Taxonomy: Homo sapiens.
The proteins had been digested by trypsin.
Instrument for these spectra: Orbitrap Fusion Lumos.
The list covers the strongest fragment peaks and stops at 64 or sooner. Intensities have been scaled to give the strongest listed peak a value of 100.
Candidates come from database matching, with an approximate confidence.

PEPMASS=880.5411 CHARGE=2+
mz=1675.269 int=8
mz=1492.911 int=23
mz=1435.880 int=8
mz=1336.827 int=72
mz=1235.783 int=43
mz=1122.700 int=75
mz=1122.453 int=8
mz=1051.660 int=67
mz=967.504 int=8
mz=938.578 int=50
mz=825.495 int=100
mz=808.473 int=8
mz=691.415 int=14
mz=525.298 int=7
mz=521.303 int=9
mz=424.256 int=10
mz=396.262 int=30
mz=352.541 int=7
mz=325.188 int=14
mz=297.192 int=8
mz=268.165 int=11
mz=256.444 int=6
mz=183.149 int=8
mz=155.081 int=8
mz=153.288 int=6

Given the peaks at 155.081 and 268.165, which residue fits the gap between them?
The separation is 113.084, consistent with leucine or isoleucine (L/I) at residue mass 113.084.

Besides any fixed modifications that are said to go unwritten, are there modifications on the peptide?
No.

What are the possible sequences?
GPIGVTLALLPLLQQAR
Reliability: almost certain, 99%

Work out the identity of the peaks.
155.081 b2
268.165 b3
297.192 a4
325.188 b4
396.262 a5
424.256 b5
525.298 b6
691.415 b8-H2O
808.473 y7-NH3
825.495 y7
938.578 y8
1051.660 y9
1122.700 y10
1235.783 y11
1336.827 y12
1492.911 y14

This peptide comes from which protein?
Retinol dehydrogenase 5 (RDH5, Q92781), residues 139 to 155.